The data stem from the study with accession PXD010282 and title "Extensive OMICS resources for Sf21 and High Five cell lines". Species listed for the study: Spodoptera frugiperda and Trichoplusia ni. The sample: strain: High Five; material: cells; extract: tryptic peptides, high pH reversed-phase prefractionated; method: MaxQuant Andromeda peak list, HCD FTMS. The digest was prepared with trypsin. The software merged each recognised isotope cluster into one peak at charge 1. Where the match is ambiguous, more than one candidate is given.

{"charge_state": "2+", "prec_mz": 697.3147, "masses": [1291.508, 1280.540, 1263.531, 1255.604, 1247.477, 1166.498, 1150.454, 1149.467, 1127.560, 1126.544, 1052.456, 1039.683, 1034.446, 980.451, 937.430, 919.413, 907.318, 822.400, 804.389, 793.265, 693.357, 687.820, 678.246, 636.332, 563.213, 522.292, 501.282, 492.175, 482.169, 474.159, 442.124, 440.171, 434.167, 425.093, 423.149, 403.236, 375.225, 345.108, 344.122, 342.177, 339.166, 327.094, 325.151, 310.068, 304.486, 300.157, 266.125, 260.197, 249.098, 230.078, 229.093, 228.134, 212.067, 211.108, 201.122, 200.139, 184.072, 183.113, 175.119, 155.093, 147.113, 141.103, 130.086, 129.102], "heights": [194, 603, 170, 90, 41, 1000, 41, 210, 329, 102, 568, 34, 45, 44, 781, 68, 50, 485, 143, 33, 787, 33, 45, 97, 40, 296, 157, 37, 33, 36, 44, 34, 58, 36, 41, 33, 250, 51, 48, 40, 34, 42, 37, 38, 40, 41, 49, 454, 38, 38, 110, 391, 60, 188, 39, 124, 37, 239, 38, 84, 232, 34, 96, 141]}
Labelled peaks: y1 +K = 147.113 | y2 +L = 260.197 | y3 +D = 375.225 | y4 +F = 522.292 | y5 +N = 636.332 | y6 +G = 693.357 | y7 +E = 822.400 | y8 +D = 937.430 | y9 +D = 1052.456 | y10 +N = 1166.498 | y11 +N = 1280.540 | b2 +IN = 228.134 | b3 +N = 342.177 | y1-H2O = 129.102 | y1-NH3 = 130.086 | y7-H2O = 804.389 | y8-H2O = 919.413 | y9-H2O = 1034.446 | y10-NH3 = 1149.467 | b2-NH3 = 211.108 | b3-NH3 = 325.151 | a2 = 200.139 | int NN = 229.093 | int ND = 230.078 | int NND = 344.122 | int GNFD = 434.167
Candidate peptides:
#1 INNDDEGNFDLK, probability 99%
Mods: none; Monoisotopic mass: 1392.6157 Da; Mass error: -0.6 ppm; Bond coverage: 11 of 11; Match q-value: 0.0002; Neutral mass: 1392.615 Da